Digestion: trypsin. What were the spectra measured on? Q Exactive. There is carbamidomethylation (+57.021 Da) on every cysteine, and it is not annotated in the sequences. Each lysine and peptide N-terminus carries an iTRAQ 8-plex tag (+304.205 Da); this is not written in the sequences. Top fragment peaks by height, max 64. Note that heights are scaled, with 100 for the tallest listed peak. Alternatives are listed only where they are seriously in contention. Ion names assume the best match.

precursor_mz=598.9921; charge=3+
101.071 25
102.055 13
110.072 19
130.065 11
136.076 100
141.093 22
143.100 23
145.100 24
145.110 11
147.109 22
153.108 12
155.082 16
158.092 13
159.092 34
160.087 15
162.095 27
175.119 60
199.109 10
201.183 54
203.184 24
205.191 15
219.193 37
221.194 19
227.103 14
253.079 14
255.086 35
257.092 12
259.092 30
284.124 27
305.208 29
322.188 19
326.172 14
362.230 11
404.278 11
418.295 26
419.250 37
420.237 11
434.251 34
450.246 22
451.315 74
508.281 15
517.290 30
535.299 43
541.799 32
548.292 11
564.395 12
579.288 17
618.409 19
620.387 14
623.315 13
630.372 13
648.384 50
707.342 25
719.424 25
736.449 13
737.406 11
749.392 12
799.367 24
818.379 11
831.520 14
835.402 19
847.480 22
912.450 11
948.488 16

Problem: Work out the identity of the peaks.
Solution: y1 = 175.119 | y3 = 450.246 | y4 = 579.288 | y5 = 707.342 | y6 = 835.402 | y7 = 948.488 | b1 = 434.251 | b2 = 535.299 | b3 = 648.384 | b4 = 719.424 | b5 = 847.480 | y1-NH3 = 158.092 | y6-NH3 = 818.379 | b2-H2O = 517.290 | b3-H2O = 630.372 | a3 = 620.387 | imm Q = 101.071 | imm E = 102.055

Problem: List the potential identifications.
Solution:
1. ETLAQLQQEFQR, probability 99%

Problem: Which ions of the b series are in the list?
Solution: b1, b2, b3, b4 and b5.

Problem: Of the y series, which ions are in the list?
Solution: y1, y3, y4, y5, y6 and y7.

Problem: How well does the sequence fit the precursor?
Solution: Theoretical m/z = 598.9932, thus error = -1.9 ppm.

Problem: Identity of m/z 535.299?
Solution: The peak at m/z 535.299 is the ion b2, which here means the first 2 residues (ET), charge 1+.